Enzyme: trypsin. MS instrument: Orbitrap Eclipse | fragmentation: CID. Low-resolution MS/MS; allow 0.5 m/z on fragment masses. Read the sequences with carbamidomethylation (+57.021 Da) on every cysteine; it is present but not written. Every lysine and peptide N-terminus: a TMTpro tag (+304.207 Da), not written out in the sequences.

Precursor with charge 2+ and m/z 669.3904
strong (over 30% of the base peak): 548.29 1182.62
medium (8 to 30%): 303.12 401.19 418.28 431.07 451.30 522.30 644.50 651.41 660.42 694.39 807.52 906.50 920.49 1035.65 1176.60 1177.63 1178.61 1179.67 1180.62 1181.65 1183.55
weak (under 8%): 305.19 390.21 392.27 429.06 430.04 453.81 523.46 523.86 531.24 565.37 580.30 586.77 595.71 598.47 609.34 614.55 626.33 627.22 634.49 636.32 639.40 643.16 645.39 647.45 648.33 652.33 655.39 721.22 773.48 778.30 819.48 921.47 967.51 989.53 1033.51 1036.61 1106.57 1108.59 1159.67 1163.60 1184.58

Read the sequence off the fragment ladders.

In neutral form, the 2+ precursor at m/z 669.3904 has a mass of 1336.766 Da.

From the C-terminus, the y series, with water plus one proton (19.018) as its origin:
y? 303.12: +284.10 = possibly F + H, or H + M(+15.99), or Q + R
y? 531.24: +228.12 = possibly D + L/I, or E + V, or M + P, or N + N
y? 644.50: +113.26 = L/I
y? 773.48: +128.98 = E
y? 920.49: +147.01 = F
From: last y ion; to: whole peptide (MH+); difference: 417.28 = L/I with the terminal +304.21

b fragments, read from the N-terminus, starting with one proton (1.007):
b1 418.28: +417.27 = L/I with the terminal +304.21
b2 565.37: +147.09 = F
b3 694.39: +129.02 = E
b4 807.52: +113.13 = L/I
b5 906.50: +98.98 = V
b6 1035.65: +129.15 = E
b7 1106.57: +70.92 = A
b8 1163.60: +57.03 = G
Taking water and the last b ion from MH+ leaves 156.16 = R

The matched peptide reads IFELVEAGR and has a calculated mass of 1336.768 Da. The masses do not tell L from I, so that choice is not read from the ladders.

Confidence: 0.99
Fragment annotation: y3 (303.12), y5 (531.24), y6 (644.50), y7 (773.48), y8 (920.49), b1 (418.28), b2 (565.37), b3 (694.39), b4 (807.52), b5 (906.50), b6 (1035.65), b7 (1106.57), b8 (1163.60), y6-H2O (626.33), a1 (390.21), p-H2O 2+ (660.42), y6 13C (645.39), y8 13C (921.47), b6 13C (1036.61)